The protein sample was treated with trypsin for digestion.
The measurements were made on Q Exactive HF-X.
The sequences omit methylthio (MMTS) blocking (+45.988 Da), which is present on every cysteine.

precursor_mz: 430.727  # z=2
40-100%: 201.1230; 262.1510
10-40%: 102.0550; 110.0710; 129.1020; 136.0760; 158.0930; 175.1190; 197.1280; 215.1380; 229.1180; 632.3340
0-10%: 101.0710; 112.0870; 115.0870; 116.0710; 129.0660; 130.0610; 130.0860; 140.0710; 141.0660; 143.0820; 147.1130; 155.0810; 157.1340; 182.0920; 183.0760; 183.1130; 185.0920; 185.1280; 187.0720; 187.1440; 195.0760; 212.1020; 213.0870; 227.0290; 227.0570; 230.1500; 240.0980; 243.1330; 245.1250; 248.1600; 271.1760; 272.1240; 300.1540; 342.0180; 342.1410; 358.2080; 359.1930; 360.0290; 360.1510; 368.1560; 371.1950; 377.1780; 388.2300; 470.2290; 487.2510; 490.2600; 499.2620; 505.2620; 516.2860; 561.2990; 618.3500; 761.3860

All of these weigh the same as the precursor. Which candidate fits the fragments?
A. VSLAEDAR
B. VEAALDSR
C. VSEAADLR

Answer: B
Matches (b and y ions) = 2 for A, 10 for B and 2 for C.

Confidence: almost certain, 99%
Fragment matches: 102.0550 -> imm(E), 112.0870 -> imm(R-17), 115.0870 -> internal-AA-28, 143.0820 -> internal-AA, 157.1340 -> internal-AL-28, 158.0930 -> y(1)-17, 175.1190 -> y(1), 185.1280 -> internal-AL, 201.1230 -> a(2), 229.1180 -> b(2), 245.1250 -> y(2)-17, 262.1510 -> y(2), 272.1240 -> internal-EAA, 300.1540 -> b(3), 360.1510 -> y(3)-17, 371.1950 -> b(4), 377.1780 -> y(3), 490.2600 -> y(4), 561.2990 -> y(5), 632.3340 -> y(6), 761.3860 -> y(7)